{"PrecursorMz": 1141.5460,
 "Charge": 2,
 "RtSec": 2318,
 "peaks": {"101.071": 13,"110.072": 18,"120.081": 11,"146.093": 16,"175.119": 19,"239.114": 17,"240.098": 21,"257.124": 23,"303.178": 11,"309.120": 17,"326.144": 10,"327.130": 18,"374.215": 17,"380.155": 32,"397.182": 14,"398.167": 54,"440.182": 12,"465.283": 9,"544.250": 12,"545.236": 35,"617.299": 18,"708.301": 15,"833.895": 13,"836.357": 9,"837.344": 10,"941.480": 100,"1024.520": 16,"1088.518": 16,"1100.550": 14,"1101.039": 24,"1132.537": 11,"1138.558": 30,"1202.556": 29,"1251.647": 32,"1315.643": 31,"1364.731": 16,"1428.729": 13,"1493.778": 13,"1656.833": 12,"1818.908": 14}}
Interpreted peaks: 175.12 y1 +R, 303.18 y2 +Q, 374.22 y3 +A, 617.30 y5 +NE, 941.48 y8 +PNL, 1088.52 y9 +M[Oxidation], 1202.56 y10 +N, 1315.64 y11 +L, 1428.73 y12 +I, 257.12 b2 +QQ, 1024.52 y9-CH4SO, 1138.56 y10-CH4SO, 1251.65 y11-CH4SO, 1364.73 y12-CH4SO, 1493.78 y13-CH4SO, 1656.83 y14-CH4SO, 239.11 b2-H2O, 240.10 b2-NH3, 326.14 b3-H2O, 327.13 b3-NH3, 397.18 b4-H2O, 398.17 b4-NH3, 544.25 b5-H2O, 545.24 b5-NH3, 708.30 b6-NH3, 836.36 b7-H2O, 837.34 b7-NH3, 101.07 a1, 1132.54 precursor-H2O++, 440.18 int FYE, 120.08 F immonium
Assignment: QQSAFYEILNM[Oxidation]PNLNEAQR, probability 99%
Modified residues: oxidation on M11
Elemental formula: C98H152N28O33S
Calculated monoisotopic mass: 2281.0797 Da
Bond coverage: 10 of 18
Precursor neutral mass: 2281.077 Da
Cleavage: one end was not made by the enzyme
Stretches of unproven order: S3-E7, P12-L14, N15-E16

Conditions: Proteins were subjected to digestion with trypsin. Analysis was carried out on Q Exactive HF.